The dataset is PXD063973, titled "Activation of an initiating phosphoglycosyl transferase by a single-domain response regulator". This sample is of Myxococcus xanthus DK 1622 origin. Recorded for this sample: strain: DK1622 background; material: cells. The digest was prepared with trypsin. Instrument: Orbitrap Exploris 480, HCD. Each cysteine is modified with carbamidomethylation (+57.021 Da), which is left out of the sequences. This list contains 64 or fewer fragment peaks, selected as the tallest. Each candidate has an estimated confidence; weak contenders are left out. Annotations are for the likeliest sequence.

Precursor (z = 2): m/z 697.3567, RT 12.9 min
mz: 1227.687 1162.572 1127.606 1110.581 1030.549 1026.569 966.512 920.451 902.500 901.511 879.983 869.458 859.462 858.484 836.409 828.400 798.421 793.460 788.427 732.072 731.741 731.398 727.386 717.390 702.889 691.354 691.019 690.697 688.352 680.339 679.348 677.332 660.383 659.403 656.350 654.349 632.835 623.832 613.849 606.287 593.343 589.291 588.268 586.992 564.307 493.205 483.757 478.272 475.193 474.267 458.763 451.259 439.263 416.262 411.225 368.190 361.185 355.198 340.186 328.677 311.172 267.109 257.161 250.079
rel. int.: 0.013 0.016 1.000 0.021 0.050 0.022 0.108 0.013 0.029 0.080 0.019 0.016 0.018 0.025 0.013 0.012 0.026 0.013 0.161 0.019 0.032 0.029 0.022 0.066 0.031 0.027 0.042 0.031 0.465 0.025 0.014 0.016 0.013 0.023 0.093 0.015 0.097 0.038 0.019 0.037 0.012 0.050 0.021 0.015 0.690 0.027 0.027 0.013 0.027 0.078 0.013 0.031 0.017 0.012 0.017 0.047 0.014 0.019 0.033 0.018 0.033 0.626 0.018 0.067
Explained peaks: 361.185 y3, 474.267 y4, 589.291 y5, 717.390 y6, 788.427 y7, 901.511 y8, 451.259 y8++, 1030.549 y9, 1127.606 y10, 564.307 y10++, 632.835 y11++, 267.109 b2, 493.205 b4, 606.287 b5, 677.332 b6, 920.451 b8, 1162.572 b10, 1110.581 y10-NH3, 623.832 y11-H2O++, 475.193 b4-H2O, 688.352 precursor-H2O++, 340.186 internal PEI, 411.225 internal PEIA, 654.349 internal PEIAKD
Best match: EHPEIAKDIEGR (99%)
Elemental formula: C59H96N18O21 | Monoisotopic mass: 1392.6997 Da | Cleavages seen: 10 of 11 | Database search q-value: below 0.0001 | Precursor neutral mass: 1392.699 Da | Order taken from the database: G11-R12